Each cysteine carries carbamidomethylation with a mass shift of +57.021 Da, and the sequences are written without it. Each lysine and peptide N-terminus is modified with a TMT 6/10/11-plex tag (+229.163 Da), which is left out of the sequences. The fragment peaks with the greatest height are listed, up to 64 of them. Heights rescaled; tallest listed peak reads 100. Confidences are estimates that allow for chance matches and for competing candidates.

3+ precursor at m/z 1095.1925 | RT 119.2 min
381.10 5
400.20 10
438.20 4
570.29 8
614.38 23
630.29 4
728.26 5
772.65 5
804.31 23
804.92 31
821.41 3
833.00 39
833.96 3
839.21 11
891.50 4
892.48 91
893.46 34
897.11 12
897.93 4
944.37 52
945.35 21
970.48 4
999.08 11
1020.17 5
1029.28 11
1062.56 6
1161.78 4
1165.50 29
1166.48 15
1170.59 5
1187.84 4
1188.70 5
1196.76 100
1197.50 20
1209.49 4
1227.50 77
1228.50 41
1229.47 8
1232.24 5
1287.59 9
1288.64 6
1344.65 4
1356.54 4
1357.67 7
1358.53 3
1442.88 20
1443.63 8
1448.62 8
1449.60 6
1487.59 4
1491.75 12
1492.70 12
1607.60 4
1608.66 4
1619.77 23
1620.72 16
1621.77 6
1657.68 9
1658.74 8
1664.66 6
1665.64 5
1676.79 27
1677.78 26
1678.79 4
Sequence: GLP(+15.99)GPPGAP(+15.99)GPQGFQGPPGEPGEP(+15.99)GGSGPM(+15.99)GPR (40%)
Assignments:
m/z 1196.76: y25 2+
m/z 892.48: b8
m/z 1227.50: y13
m/z 944.37: y10
m/z 1228.50: y13 iso1
m/z 833.00: y18 2+
m/z 893.46: b8 iso1
m/z 1676.79: b16
m/z 1677.78: b16 iso1
m/z 614.38: y13 2+
m/z 804.31: y17 2+
m/z 1619.77: b15
m/z 945.35: y10 iso1
m/z 1442.88: y31 2+
m/z 1620.72: b15 iso1
m/z 1491.75: b14
m/z 897.11: y19 2+
m/z 1029.28: b20 2+
m/z 839.21: b16 2+
m/z 999.08: y21 2+
m/z 400.20: b2
m/z 1287.59: b12
m/z 570.29: b4
m/z 1357.67: y29 2+
m/z 1288.64: b12 iso1
m/z 1062.56: b10
m/z 1664.66: y18
m/z 1020.17: b20-H2O 2+
m/z 1170.59: b23 2+
m/z 1665.64: y18 iso1
m/z 1232.24: y26 2+
m/z 970.48: y20 2+
m/z 1344.65: b13
m/z 1607.60: y17
m/z 1356.54: y14
m/z 1209.49: y13-H2O
m/z 630.29: y6
m/z 1608.66: y17 iso1
m/z 821.41: b7

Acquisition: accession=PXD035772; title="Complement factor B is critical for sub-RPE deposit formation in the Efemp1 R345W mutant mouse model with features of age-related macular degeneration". The sample was taken from Mus musculus. The proteins had been digested by trypsin. Spectra were acquired by CID fragmentation; the instrument was Orbitrap Fusion Lumos. Fragment masses are of low resolution, good to about 0.5 m/z.